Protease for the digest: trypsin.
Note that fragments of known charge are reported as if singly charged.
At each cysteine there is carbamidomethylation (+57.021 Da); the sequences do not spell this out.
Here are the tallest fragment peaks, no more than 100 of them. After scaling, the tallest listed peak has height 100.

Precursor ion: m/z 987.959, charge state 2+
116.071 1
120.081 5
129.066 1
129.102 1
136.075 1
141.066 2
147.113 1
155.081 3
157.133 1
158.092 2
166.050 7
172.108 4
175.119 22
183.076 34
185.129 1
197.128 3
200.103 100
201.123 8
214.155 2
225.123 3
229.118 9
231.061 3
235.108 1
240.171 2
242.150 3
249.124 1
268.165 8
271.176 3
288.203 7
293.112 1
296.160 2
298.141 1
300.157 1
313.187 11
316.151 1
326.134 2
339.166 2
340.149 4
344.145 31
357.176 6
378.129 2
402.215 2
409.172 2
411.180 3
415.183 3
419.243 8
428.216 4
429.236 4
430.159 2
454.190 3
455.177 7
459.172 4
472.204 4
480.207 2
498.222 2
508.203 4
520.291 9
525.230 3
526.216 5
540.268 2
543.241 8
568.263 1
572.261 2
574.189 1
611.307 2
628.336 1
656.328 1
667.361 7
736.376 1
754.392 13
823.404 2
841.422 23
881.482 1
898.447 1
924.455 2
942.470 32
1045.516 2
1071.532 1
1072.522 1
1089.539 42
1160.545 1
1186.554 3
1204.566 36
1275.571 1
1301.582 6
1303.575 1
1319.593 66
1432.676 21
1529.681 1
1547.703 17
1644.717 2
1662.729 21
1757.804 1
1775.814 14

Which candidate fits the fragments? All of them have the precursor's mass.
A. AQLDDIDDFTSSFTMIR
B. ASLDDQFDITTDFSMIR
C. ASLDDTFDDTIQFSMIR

A, i.e. AQLDDIDDFTSSFTMIR. Matching the b and y ions to the spectrum gives 20 for A, 3 for B and 3 for C.

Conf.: 99%
Matched peaks:
mz,ion
200.103,b2+
1319.593,y11+
1089.539,y9+
1204.566,y10+
183.076,b2-NH3+
942.470,y8+
344.145,int LDD
841.422,y7+
175.119,y1+
1662.729,y14+
1432.676,y12+
1547.703,y13+
1775.814,y15+
754.392,y6+
313.187,b3+
520.291,y4+
229.118,int LD
201.123,int LD-CO
419.243,y3+
543.241,b5+
667.361,y5+
288.203,y2+
1301.582,y11-H2O+
357.176,int QLD
120.081,F immonium
526.216,b5-NH3+
172.108,a2+
472.204,int QLDD
428.216,b4+
459.172,int DDID
231.061,int DD
525.230,b5-H2O+
242.150,int QL
1186.554,y10-H2O+
271.176,y2-NH3+
924.455,y8-H2O+
214.155,int QL-CO
296.160,b3-NH3+
1644.717,y14-H2O+
378.129,int DDF
158.092,y1-NH3+
402.215,y3-NH3+
1529.681,y13-H2O+
1071.532,y9-H2O+
1072.522,y9-NH3+
1757.804,y15-H2O+
736.376,y6-H2O+
249.124,int FT
235.108,int SF
656.328,b6+